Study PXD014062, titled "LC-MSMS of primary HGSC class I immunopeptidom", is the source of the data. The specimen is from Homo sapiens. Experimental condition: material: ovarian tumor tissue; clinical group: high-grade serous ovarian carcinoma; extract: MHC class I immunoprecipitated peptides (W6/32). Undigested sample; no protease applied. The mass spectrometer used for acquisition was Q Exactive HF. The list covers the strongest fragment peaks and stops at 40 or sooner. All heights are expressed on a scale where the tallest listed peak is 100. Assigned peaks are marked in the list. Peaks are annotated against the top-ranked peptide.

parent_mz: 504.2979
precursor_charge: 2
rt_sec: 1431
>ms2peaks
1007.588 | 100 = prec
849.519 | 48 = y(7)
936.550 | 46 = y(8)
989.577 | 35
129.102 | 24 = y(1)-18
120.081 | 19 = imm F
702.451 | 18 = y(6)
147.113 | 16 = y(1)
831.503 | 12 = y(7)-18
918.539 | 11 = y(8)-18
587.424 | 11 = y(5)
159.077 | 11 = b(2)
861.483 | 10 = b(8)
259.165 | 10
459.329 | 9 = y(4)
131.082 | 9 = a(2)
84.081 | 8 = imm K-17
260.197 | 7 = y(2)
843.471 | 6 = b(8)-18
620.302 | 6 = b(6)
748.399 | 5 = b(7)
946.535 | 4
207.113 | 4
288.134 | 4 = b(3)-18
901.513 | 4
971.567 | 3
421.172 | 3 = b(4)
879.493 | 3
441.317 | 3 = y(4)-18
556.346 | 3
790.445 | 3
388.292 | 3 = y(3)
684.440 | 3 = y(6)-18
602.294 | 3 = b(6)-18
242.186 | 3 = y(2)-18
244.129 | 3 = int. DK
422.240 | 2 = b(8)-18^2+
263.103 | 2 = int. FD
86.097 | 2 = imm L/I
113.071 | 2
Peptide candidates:
* ASFDKAKLK (prob. 0.99)
Mods: none | Chemical formula: C46H78N12O13 | Calculated mass: 1006.5811 Da | Matched intensity: 85% | Backbone bonds with an ion: 8 of 8 | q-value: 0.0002 | Source protein: Thymosin beta-10 (TMSB10, P63313) | Organism: Homo sapiens